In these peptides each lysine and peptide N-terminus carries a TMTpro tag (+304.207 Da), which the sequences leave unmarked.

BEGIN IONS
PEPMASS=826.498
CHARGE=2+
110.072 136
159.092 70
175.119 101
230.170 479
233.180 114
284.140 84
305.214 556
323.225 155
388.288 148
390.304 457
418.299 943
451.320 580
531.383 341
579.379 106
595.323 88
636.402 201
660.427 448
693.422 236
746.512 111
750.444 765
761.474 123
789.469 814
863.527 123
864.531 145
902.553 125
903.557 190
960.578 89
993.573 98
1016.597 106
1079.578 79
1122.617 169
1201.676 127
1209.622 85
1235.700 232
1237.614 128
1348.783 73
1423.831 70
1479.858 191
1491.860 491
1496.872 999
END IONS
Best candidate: ILEEIGGGQK
How sure: almost certain, 99%
Modified residues: only the fixed ones
Calculated monoisotopic mass: 1650.9802 Da
Intensity explained: 57%
Bonds covered: 9 of 9
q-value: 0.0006
Specificity: one end was not made by the enzyme
Assigned peaks: 418.299 b1, 789.469 b4, 750.444 y5, 451.320 y1, 305.214 cleaved tag, 390.304 a1, 660.427 b3, 531.383 b2, 693.422 y4, 636.402 y3, 1201.676 b9, 902.553 b5, 863.527 y6, 761.474 a4, 579.379 y2, 1016.597 b7

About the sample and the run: organism=Homo sapiens. Cleaved with trypsin. The measurements were made on Q Exactive HF-X. Fragments with a clear isotope pattern were recalculated as singly charged ions.